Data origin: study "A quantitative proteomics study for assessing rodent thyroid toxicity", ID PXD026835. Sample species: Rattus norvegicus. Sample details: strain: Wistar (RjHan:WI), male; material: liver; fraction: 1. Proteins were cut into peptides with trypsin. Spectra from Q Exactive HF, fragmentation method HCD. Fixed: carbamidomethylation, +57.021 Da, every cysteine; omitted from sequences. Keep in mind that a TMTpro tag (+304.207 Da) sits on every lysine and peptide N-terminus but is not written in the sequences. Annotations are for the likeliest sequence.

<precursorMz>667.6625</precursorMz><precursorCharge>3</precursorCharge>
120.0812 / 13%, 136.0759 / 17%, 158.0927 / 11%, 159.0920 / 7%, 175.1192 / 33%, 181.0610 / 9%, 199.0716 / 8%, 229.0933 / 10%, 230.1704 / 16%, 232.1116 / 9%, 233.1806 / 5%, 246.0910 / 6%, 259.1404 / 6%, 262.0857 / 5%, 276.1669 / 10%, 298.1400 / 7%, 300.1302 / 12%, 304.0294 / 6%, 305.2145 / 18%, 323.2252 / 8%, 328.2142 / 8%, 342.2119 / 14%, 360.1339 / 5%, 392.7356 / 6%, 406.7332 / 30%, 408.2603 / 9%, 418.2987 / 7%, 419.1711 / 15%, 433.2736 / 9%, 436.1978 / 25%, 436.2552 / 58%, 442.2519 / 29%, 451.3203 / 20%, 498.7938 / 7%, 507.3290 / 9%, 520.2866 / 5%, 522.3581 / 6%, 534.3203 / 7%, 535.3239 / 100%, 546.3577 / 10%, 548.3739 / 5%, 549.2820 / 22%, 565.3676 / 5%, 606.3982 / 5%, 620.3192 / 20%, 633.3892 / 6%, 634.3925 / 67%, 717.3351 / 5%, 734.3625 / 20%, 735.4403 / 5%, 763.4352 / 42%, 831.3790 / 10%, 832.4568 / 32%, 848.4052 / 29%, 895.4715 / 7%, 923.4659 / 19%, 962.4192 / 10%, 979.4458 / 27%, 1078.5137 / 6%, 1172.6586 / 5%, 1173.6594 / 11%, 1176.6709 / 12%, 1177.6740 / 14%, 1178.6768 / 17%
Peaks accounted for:
m/z 158.0927: y1-17
m/z 175.1192: y1
m/z 229.0933: internal NN
m/z 246.0910: internal MN
m/z 259.1404: y2-17
m/z 262.0857: internal CT
m/z 276.1669: y2
m/z 300.1302: internal NNA
m/z 305.2145: whole tag
m/z 360.1339: internal MNN
m/z 408.2603: a1
m/z 419.1711: y3-17
m/z 436.1978: y3
m/z 436.2552: b1
m/z 507.3290: a2
m/z 535.3239: b2
m/z 549.2820: y4
m/z 606.3982: a3
m/z 620.3192: y5
m/z 634.3925: b3
m/z 717.3351: y6-17
m/z 734.3625: y6
m/z 735.4403: a4
m/z 763.4352: b4
m/z 831.3790: y7-17
m/z 848.4052: y7
m/z 895.4715: a5
m/z 923.4659: b5
m/z 962.4192: y8-17
m/z 979.4458: y8
m/z 1078.5137: y9
ID: MVVECVMNNAICTR (confidence 99%)
PTMs: only the fixed ones; Formula: C75[13C]7H142N22[15N]2O25S4; Precursor error: +1.0 ppm; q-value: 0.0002; Residues the ladder does not order: none